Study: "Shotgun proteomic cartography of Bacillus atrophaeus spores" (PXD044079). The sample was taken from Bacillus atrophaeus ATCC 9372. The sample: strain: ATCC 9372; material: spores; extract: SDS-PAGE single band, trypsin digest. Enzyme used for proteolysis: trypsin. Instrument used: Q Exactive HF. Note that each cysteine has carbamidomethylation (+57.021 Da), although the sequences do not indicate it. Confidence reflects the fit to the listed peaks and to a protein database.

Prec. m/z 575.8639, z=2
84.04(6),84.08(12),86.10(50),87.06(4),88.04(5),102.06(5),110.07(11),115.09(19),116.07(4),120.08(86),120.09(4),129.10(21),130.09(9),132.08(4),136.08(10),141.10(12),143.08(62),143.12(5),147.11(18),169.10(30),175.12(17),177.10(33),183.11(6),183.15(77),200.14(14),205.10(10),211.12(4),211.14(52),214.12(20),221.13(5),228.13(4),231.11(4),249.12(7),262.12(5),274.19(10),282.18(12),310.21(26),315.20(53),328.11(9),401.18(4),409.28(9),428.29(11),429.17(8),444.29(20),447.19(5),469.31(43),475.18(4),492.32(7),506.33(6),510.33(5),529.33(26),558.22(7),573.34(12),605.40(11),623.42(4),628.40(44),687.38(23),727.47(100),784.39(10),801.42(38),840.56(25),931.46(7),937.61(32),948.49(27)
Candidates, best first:
1) AAAPIVVTLPAK	99%
Modified residues: none
Precursor mass error: +1.0 ppm
Matched intensity: 64%
Backbone bonds with an ion: 9 of 11
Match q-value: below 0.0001
Taxon: Bacillus atrophaeus
Measured neutral mass: 1149.713 Da
Order not fixed by the main ion series: P10-A11
Peak identities:
m/z 147.11: y1
m/z 315.20: y3
m/z 428.29: y4
m/z 529.33: y5
m/z 628.40: y6
m/z 727.47: y7
m/z 840.56: y8
m/z 937.61: y9
m/z 469.31: y9(2+)
m/z 143.08: b2
m/z 214.12: b3
m/z 129.10: y1-H2O
m/z 130.09: y1-NH3
m/z 200.14: y2-H2O
m/z 115.09: a2
m/z 141.10: internal AP-CO
m/z 169.10: internal AP
m/z 183.15: internal PI-CO
m/z 211.14: internal PI
m/z 282.18: internal API
m/z 310.21: internal PIV
m/z 409.28: internal PIVV
m/z 510.33: internal PIVVT
m/z 623.42: internal PIVVTL
m/z 84.08: Imm-K-NH3
m/z 86.10: Imm-L/I
Likely co-fragmented peptide: GFFNNEGIVR [z=2] - y1 175.12, b2 205.10, y2 274.19, y4 444.29, y5 573.34, y6 687.38, y7 801.42, y8 948.49